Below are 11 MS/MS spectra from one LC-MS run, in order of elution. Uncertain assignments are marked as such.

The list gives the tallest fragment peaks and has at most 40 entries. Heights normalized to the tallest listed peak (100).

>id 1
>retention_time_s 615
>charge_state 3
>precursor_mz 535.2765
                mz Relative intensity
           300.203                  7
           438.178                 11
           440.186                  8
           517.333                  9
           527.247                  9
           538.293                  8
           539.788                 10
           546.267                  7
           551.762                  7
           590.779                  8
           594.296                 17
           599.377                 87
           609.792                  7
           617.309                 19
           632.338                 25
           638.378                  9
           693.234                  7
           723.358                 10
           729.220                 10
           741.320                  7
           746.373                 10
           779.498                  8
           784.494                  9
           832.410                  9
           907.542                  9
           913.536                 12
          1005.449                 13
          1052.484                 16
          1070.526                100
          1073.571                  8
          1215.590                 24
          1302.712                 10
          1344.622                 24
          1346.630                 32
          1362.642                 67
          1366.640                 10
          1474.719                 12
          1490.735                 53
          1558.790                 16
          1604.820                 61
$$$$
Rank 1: LKEC[Carbamidomethyl]C[Carbamidomethyl]EK[Carbamidomethyl]PLLEK
Chance of being right: 0.75
Ions assigned:
599.377 → y5
617.309 → y9++
784.494 → y6
913.536 → y7
1005.449 → b7
1073.571 → y8
1215.590 → b9
1344.622 → y10-H2O
1362.642 → y10
1490.735 → y11

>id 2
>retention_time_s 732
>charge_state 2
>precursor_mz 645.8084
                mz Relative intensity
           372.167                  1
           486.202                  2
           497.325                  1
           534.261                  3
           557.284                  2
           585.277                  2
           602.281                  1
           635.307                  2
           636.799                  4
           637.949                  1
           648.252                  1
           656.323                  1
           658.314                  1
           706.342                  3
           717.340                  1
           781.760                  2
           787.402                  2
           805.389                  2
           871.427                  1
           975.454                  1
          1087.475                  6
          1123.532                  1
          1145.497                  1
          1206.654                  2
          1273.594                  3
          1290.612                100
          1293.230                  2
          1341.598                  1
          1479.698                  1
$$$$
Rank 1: no peptide assigned

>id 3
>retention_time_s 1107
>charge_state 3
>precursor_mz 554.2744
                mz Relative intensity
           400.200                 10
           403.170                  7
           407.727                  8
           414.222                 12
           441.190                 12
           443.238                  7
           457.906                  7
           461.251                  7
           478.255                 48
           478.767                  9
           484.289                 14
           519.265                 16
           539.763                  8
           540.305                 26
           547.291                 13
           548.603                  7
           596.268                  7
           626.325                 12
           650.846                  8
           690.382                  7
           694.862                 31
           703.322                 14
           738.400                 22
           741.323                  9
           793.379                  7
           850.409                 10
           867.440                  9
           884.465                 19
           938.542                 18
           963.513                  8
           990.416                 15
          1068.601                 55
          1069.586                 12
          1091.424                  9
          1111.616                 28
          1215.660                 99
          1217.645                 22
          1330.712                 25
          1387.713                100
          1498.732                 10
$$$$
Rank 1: SGEGDFLAEGGGVRGPR
Chance of being right: 0.80
Ions assigned:
478.255 → y10++
548.603 → precursor-NH3+++
738.400 → y8-NH3
867.440 → y9-NH3
884.465 → y9
1068.601 → y11
1215.660 → y12
1330.712 → y13
1387.713 → y14
1498.732 → y15-H2O

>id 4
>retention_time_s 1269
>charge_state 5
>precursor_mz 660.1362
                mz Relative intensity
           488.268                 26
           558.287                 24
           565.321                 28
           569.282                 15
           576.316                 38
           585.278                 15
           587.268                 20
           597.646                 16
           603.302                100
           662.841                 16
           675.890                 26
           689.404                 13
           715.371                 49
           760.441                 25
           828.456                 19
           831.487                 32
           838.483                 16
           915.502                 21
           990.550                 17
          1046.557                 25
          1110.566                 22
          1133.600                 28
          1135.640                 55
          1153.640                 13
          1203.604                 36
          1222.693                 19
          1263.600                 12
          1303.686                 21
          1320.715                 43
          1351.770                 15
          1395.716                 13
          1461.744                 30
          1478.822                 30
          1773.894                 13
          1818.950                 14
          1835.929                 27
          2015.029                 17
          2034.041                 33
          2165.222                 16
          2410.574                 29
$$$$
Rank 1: KGHVLFRPTVSQQQS[Dehydrated]C[Carbamidomethyl]PTC[Carbamidomethyl]STSLLNGHFK
Chance of being right: 0.20
Could also be: KGHVLFRPTVSQQQSC[Carbamidomethyl]PT[Dehydrated]C[Carbamidomethyl]STSLLNGHFK (0.15)
The fragments leave the site open.
Ions assigned (best match):
488.268 → y4
585.278 → y5-NH3
675.890 → b12++
915.502 → y8
1222.693 → b11
1263.600 → y11
1461.744 → y13
1478.822 → b13
1835.929 → b16
2034.041 → b18

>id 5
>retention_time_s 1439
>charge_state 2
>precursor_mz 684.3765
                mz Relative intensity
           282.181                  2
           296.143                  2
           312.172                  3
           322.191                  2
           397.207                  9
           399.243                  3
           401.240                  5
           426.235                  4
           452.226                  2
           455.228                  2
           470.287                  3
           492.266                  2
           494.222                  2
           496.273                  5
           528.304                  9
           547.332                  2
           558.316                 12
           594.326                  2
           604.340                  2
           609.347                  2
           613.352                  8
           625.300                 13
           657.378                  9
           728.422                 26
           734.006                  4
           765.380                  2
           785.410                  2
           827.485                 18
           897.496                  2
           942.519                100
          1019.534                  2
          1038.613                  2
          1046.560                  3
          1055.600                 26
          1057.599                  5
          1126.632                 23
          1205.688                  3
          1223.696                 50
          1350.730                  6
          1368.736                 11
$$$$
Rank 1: GSPAIN[Deamidated]VAVHVFR
Chance of being right: 0.99
Intensity explained: 75% | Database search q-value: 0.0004 | Protein: Transthyretin (TTR, P02766) | Organism: Homo sapiens
Ions assigned:
282.181 → internal PAI
322.191 → y2
397.207 → internal PAIN[Deamidated]
426.235 → b5
528.304 → y9++
558.316 → y4
657.378 → y5
728.422 → y6
827.485 → y7
942.519 → y8
1046.560 → b11
1055.600 → y9
1126.632 → y10
1223.696 → y11

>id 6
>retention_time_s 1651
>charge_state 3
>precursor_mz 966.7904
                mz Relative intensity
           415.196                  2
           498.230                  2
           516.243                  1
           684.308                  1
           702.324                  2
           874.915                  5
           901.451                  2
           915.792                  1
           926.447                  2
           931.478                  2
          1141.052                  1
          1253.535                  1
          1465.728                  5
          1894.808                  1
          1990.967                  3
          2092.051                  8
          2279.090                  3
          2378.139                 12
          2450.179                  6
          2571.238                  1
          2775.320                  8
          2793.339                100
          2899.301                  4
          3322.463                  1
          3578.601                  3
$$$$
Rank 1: unidentified

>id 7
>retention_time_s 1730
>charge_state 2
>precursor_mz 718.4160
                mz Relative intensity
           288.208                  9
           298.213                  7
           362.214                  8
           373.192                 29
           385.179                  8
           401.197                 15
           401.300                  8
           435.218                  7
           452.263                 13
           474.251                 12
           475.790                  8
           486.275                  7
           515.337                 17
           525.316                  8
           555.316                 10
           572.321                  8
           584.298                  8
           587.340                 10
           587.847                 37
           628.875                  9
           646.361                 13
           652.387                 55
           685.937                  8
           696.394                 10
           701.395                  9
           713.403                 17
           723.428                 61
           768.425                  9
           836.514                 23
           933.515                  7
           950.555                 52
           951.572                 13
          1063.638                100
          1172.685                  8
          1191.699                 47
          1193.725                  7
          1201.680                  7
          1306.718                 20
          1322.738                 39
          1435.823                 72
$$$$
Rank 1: LMQLNLAHNILR
Chance of being right: 0.99
Intensity explained: 63% | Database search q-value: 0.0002 | Protein: Prolargin (PRELP, P51888) | Organism: Homo sapiens
Ions assigned:
362.214 → y6++
373.192 → b3
486.275 → b4
652.387 → y5
713.403 → b6
723.428 → y6
836.514 → y7
950.555 → y8
1063.638 → y9
1191.699 → y10
1322.738 → y11
1435.823 → precursor

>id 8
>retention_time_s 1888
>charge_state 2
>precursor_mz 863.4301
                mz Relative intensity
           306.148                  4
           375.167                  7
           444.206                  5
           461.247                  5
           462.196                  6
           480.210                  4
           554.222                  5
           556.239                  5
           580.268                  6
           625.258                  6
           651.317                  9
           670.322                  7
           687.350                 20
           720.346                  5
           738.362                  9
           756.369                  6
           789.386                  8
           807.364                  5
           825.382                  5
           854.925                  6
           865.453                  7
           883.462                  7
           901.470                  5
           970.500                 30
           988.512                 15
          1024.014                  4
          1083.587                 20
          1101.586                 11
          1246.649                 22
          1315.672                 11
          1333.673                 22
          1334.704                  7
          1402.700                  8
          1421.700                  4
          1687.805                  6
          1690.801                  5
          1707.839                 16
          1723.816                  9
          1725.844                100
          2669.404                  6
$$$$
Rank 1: YAASSYLS[Dehydrated]LTPEQWK
Chance of being right: 0.60
Could also be: YAASSYLSLT[Dehydrated]PEQWK (0.25)
The fragments leave the site open.
Ions assigned (best match):
306.148 → b3
375.167 → b4-H2O
461.247 → y3
462.196 → b5-H2O
480.210 → b5
625.258 → b6-H2O
670.322 → y5-NH3
687.350 → y5
756.369 → b7
807.364 → b8-H2O
825.382 → b8
854.925 → precursor-NH3++
883.462 → y7-H2O
901.470 → y7
970.500 → y8
1083.587 → y9
1246.649 → y10
1315.672 → y11-H2O
1333.673 → y11
1402.700 → y12-H2O
1725.844 → precursor

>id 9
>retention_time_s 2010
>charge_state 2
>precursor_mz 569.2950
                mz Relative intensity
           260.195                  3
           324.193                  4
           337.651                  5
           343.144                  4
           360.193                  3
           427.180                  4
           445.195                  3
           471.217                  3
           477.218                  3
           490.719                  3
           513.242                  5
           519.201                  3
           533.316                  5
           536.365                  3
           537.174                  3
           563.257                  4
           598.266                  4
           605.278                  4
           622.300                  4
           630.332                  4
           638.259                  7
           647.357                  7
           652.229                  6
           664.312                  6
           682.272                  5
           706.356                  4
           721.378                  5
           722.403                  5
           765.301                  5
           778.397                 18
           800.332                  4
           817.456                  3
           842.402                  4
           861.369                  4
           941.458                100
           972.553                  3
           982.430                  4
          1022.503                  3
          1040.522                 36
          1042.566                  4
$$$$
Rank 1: PVYMNC[Carbamidomethyl]LLK
Chance of being right: 0.99
Intensity explained: 61% | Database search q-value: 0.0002 | Protein: Protein transport protein Sec24D (SEC24D, O94855) | Organism: Homo sapiens
Ions assigned:
260.195 → y2
360.193 → b3
533.316 → y4
605.278 → b5
630.332 → y5-NH3
647.357 → y5
765.301 → b6
778.397 → y6
861.369 → b7-NH3
941.458 → y7
1040.522 → y8

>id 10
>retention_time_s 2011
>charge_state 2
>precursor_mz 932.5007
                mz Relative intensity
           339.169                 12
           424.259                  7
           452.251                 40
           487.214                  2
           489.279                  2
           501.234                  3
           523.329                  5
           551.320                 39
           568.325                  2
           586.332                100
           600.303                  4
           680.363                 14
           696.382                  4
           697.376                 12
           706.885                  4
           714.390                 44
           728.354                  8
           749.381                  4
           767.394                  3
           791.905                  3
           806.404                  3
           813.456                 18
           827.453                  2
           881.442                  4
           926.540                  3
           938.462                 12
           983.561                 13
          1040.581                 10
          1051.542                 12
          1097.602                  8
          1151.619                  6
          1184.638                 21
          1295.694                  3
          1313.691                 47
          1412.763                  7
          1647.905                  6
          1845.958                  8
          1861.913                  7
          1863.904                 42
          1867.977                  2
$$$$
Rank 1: unassigned

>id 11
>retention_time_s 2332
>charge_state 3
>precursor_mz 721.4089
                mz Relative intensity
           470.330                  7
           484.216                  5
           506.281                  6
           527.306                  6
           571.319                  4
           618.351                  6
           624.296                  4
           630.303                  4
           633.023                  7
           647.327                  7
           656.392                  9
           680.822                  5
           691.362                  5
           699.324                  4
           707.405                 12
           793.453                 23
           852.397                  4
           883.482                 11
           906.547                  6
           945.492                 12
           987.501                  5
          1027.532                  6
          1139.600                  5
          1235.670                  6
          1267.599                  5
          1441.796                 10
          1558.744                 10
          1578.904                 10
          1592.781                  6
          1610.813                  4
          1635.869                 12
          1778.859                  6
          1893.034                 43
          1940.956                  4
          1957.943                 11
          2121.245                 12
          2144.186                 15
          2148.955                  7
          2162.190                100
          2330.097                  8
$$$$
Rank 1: [Carbamyl]-LIKEGETITEVIHGEPIIK
Chance of being right: 0.25
Could also be: LIK[Carbamyl]EGETITEVIHGEPIIK (0.10)
The fragments leave the site open.
Ions assigned (best match):
470.330 → y4
506.281 → b9-NH3++
618.351 → y11++
656.392 → y6
793.453 → y7
906.547 → y8
1139.600 → b10-H2O
1578.904 → y14
1635.869 → y15
1893.034 → y17
2162.190 → precursor

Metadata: Sample origin: Homo sapiens. Enzyme used for proteolysis: trypsin. For these measurements the instrument was maXis.